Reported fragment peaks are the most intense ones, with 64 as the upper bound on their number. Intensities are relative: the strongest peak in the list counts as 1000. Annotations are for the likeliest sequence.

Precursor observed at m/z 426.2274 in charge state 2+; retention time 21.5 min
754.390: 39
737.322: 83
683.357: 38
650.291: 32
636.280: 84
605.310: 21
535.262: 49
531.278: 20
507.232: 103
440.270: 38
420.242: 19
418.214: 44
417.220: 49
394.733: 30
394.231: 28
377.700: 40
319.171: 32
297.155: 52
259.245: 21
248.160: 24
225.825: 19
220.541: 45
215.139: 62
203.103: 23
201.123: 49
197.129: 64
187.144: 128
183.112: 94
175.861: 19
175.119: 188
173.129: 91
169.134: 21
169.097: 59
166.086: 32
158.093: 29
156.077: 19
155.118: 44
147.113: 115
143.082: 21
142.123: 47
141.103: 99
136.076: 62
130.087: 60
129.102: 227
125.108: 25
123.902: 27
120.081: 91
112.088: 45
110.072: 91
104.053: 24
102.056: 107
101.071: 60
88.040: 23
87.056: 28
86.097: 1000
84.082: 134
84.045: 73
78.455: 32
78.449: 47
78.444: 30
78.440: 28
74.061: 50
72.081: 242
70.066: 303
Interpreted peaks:
* 175.119 = y1 +R
* 440.270 = y3 +HK
* 683.357 = y5 +QD
* 754.390 = y6 +A
* 377.700 = y6++
* 169.097 = b2 +PA
* 297.155 = b3 +Q
* 158.093 = y1-NH3
* 141.103 = a2
* 417.220 = precursor-H2O++
* 70.066 = imm. P
* 84.045 = imm. Q-NH3
* 84.082 = imm. K-NH3
* 88.040 = imm. D
* 101.071 = imm. Q
* 110.072 = imm. H
* 112.088 = imm. R-NH3
Proposed sequence: PAQDHKR (0.35); none of these (0.65)

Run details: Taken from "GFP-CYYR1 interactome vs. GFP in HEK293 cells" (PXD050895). Taxonomy: Homo sapiens. Experimental condition: strain: HEK293; material: cell lysate; extract: GFP-Trap affinity pull-down. Enzyme used for proteolysis: trypsin. Which instrument and fragmentation? Q Exactive HF-X and HCD.